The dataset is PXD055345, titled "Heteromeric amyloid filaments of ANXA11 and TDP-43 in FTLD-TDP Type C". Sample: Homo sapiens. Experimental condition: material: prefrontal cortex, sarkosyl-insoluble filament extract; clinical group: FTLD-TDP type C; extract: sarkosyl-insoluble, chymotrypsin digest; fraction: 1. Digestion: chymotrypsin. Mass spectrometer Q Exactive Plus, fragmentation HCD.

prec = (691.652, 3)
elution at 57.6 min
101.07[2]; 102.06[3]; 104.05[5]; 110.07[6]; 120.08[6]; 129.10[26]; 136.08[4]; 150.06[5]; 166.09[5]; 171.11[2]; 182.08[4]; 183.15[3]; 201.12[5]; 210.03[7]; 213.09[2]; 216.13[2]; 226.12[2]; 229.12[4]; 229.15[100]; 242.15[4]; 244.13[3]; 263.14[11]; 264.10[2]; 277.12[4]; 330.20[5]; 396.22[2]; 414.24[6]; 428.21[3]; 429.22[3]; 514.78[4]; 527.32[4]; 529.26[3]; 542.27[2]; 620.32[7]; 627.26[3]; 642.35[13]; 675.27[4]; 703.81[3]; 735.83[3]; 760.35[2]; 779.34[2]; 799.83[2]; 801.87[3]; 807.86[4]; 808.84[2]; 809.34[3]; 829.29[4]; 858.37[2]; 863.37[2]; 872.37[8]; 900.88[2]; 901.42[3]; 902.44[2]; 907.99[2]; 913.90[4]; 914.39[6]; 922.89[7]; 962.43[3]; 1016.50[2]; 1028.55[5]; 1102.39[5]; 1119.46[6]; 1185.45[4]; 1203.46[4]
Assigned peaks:
ion	m/z
y2	229.15
y3	330.20
b2	229.12
b4	414.24
b5	527.32
b6	642.35
b9	1016.50
b13++	735.83
b14++	779.34
b15++	807.86
b16++	872.37
b17++	922.89
b4-H2O	396.22
b16-H2O++	863.37
b17-H2O++	913.90
b17-NH3++	914.39
b18-H2O++	962.43
a2	201.12
internal GL	171.11
internal DP	213.09
internal DK-CO	216.13
internal DK	244.13
immonium E	102.06
immonium H	110.07
immonium Y	136.08
Assignment: LDKGLDPNYHDSDSGETPL (0.99)
Intensity explained: 54%; Bond coverage: 10 of 18; Species: Homo sapiens; Neutral mass: 2071.934 Da; Residues whose order the peaks leave open: L1-D2, K3-G4, P7-Y9, H10-D13, P18-L19